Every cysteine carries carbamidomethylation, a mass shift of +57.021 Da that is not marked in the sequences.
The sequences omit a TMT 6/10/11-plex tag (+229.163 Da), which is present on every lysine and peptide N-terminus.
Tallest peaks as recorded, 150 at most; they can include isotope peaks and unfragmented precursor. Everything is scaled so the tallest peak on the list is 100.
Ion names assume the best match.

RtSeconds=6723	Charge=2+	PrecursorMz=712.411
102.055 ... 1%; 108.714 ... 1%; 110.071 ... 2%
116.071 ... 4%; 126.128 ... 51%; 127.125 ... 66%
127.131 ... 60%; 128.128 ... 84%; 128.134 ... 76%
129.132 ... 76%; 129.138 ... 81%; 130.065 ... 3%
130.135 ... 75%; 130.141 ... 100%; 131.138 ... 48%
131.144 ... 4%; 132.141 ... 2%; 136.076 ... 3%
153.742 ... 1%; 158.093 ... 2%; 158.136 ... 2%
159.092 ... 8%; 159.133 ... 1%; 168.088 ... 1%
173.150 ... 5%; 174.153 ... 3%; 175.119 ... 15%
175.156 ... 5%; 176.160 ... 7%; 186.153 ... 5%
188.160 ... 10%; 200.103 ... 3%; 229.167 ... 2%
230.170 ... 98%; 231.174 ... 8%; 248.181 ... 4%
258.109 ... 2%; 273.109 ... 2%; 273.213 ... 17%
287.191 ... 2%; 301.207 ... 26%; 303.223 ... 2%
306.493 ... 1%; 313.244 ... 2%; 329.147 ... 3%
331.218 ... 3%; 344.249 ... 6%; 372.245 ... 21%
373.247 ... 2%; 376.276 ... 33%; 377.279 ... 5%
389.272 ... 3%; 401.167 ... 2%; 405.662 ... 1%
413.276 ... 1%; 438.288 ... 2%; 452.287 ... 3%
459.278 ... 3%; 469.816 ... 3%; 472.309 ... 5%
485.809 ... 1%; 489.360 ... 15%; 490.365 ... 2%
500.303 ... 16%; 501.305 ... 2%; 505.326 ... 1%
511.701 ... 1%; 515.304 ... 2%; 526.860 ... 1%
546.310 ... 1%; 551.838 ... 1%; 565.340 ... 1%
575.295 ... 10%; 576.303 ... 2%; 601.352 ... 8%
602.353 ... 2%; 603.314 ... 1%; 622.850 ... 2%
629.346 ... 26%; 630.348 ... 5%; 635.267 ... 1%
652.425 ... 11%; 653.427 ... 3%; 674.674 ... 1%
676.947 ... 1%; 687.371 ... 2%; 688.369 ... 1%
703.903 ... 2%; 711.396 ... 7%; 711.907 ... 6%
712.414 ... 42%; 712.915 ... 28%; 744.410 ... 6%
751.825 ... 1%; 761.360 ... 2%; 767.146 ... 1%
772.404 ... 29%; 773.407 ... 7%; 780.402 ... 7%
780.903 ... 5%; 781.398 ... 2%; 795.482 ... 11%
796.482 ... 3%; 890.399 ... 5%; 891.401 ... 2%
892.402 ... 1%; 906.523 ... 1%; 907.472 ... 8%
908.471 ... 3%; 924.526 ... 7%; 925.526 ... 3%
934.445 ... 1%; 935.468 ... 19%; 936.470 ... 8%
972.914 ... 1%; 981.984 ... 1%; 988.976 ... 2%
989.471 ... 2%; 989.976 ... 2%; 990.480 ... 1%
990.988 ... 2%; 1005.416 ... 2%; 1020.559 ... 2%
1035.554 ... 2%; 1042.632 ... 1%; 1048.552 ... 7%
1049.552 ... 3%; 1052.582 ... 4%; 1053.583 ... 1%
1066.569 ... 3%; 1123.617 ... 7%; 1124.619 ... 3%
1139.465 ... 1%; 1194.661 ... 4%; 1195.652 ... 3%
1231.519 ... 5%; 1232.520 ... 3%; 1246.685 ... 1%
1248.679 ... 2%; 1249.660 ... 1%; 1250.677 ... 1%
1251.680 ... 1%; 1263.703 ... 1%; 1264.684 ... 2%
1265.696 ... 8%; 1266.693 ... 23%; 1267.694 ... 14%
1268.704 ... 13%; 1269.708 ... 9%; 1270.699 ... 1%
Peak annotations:
mz,ion
376.276,y1+
489.360,y2+
652.425,y3+
795.482,y4+
924.526,y5+
1052.582,y6+
1123.617,y7+
301.207,b1+
372.245,b2+
500.303,b3+
629.346,b4+
772.404,b5+
935.468,b6+
1048.552,b7+
1035.554,y6-NH3+
273.213,a1+
344.249,a2+
472.309,a3+
601.352,a4+
744.410,a5+
907.472,a6+
1020.559,a7+
703.903,p-NH3++
712.414,p++
200.103,internal AQ
258.109,internal QE
273.109,internal EE(+14.02)
329.147,internal AQE
401.167,internal QEE(+14.02)
102.055,immonium E
136.076,immonium Y
230.170,whole tag
126.128,reporter ion
127.125,reporter ion
127.131,reporter ion
128.128,reporter ion
128.134,reporter ion
129.132,reporter ion
129.138,reporter ion
130.135,reporter ion
130.141,reporter ion
131.138,reporter ion
131.144,reporter ion
132.141,reporter ion M+1
231.174,whole tag M+1
373.247,b2+ M+1
377.279,y1+ M+1
490.365,y2+ M+1
501.305,b3+ M+1
602.353,a4+ M+1
630.348,b4+ M+1
653.427,y3+ M+1
712.915,p++ M+1
773.407,b5+ M+1
796.482,y4+ M+1
908.471,a6+ M+1
925.526,y5+ M+1
936.470,b6+ M+1
1049.552,b7+ M+1
1053.583,y6+ M+1
1124.619,y7+ M+1
ID: AAQEE(+14.02)YIK
Posterior probability: 0.90
Not ruled out: nothing close
Elemental formula: C59[13C]8H108N12[15N]2O19 | Theoretical neutral mass: 1422.8124 Da | Cleavages seen: 7 of 7 | Observed mass: 1422.807 Da | Order taken from the database: none

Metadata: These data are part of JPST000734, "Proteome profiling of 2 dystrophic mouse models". Sample source (organism): Mus musculus. Sample details: strain: C57BL/6 background; material: tibialis anterior muscle; health: mixed: healthy and Duchenne muscular dystrophy models; time: 16 weeks of age; multiplexed genotypes: wild type, mdx, mdx52 (3 mice each). Peptides were produced with trypsin as the protease. Mass spectrometer: Q Exactive. Fragmentation method: HCD.